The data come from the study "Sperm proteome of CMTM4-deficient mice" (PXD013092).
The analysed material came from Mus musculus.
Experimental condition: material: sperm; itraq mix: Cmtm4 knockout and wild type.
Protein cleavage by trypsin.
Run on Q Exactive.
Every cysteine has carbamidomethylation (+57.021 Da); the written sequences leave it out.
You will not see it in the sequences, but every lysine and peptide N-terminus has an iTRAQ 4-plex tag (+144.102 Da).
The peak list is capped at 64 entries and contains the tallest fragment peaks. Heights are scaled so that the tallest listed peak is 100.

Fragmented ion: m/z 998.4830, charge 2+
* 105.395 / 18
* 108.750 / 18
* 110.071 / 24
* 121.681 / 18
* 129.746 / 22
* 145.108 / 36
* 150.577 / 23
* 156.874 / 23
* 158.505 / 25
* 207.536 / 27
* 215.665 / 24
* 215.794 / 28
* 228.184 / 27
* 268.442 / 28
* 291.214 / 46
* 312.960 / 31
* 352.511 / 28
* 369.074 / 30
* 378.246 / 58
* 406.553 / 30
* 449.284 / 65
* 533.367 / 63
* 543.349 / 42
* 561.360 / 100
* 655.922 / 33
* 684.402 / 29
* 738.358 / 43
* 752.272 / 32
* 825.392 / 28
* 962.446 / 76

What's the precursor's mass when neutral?
M = (m/z − 1.00728) × 2 = 1994.951 Da.

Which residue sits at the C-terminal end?
Lysine (K)

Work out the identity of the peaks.
* 291.214 = y1 +K
* 378.246 = y2 +S
* 449.284 = y3 +A
* 738.358 = y5 +CE
* 825.392 = y6 +S
* 962.446 = y7 +H
* 561.360 = b3 +GSK
* 543.349 = b3-H2O
* 533.367 = a3
* 110.071 = imm. H
* 145.108 = tag ion

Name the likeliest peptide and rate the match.
GSKPCTDHSCEASK
Conf.: 99%

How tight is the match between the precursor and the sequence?
With a calculated m/z of 998.4830, the error comes to 0.0 ppm.

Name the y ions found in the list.
y1, y2, y3, y5, y6 and y7.

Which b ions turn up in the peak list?
b3.

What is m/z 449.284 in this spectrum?
That's y3 at m/z 449.284, in other words the last 3 residues (ASK), charge 1+.